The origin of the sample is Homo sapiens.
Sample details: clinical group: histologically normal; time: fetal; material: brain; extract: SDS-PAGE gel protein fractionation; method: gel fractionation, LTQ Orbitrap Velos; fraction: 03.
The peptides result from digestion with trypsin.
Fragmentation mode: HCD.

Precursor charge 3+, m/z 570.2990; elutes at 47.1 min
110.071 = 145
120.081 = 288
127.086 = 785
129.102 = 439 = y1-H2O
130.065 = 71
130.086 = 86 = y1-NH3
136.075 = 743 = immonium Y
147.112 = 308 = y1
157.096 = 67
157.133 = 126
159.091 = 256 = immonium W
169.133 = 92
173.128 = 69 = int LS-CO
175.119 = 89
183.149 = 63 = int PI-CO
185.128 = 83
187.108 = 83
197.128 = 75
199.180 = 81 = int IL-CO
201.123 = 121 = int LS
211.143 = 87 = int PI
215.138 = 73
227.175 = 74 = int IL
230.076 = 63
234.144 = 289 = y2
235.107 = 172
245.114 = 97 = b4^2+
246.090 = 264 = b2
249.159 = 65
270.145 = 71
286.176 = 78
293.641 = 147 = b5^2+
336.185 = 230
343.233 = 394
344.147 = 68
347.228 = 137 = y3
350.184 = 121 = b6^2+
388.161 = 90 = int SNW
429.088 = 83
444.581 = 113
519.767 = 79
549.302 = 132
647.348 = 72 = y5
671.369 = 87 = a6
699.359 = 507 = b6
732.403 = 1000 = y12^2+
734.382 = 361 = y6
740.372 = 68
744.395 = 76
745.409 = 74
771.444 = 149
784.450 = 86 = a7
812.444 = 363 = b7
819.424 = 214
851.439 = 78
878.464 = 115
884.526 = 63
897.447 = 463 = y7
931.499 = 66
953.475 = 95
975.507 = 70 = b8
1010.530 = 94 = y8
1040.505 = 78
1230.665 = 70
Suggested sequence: [Carbamyl]-AMSRPILYSNWLSK, 0.99
Mods: carbamylation on the N-terminus
Elemental formula: C77H121N21O21S
Theoretical neutral mass: 1707.8767 Da
Precursor error: -0.9 ppm
Explained intensity: 58%
From protein: Cytoplasmic dynein 1 heavy chain 1 (DYNC1H1, Q14204)
Organism: Homo sapiens
Neutral mass: 1707.875 Da